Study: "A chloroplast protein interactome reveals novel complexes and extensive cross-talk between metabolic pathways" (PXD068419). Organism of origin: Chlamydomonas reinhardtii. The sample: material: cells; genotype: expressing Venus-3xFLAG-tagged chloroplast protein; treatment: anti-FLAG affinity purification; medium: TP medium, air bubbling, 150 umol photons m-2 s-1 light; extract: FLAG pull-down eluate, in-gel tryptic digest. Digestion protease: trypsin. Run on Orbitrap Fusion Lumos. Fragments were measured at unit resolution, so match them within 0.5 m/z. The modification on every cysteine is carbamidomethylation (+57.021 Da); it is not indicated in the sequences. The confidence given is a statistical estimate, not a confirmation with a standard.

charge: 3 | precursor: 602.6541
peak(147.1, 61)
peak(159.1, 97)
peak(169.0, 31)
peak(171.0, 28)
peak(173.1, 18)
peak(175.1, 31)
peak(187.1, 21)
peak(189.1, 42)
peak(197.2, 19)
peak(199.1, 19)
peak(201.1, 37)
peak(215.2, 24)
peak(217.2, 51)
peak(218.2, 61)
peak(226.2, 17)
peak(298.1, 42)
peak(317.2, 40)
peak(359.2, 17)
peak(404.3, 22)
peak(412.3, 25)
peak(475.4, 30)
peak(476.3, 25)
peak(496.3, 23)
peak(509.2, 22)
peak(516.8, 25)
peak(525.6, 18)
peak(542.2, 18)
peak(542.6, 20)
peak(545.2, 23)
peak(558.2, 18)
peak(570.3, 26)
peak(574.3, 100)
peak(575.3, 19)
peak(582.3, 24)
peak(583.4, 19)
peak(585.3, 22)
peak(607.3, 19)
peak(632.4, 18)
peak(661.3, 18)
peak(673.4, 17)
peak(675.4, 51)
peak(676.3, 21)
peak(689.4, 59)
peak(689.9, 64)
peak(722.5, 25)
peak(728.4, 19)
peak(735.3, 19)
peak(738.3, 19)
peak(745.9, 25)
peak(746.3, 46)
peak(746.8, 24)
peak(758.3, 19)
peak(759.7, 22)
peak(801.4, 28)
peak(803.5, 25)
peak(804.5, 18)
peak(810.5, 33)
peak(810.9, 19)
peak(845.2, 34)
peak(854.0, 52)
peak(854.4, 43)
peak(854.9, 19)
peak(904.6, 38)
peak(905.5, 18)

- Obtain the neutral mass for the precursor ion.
  1804.940 Da, calculated as (m/z − 1.00728) × 3.

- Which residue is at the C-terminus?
  Residue: lysine (K).

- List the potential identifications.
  {"VSELDDDKTKTVASVAK": "confident, 99%"}

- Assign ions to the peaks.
  147.1 is y(1), 159.1 is a(2), 187.1 is b(2), 218.2 is y(2), 317.2 is y(3), 404.3 is y(4), 475.4 is y(5), 516.8 is y(10)^2+, 574.3 is y(6) or y(11)^2+, 675.4 is y(7), 676.3 is y(7) iso1, 689.4 is y(13)^2+, 746.3 is y(14)^2+ or a(7), 803.5 is y(8), 810.5 is y(15)^2+, 854.0 is y(16)^2+, 904.6 is y(9), 905.5 is y(9) iso1

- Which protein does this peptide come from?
  Uncharacterized protein (CHLRE_06g272850v5, A8HVP7), residues 218 to 234.

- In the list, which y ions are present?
  y1, y2, y3, y4, y5, y7, y8, y9, y10, y13, y15 and y16.

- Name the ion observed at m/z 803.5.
  m/z 803.5 is identified as y(8), representing the last 8 residues (KTVASVAK), charge 1+.

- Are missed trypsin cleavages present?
  2 left uncut: after K8 and K10.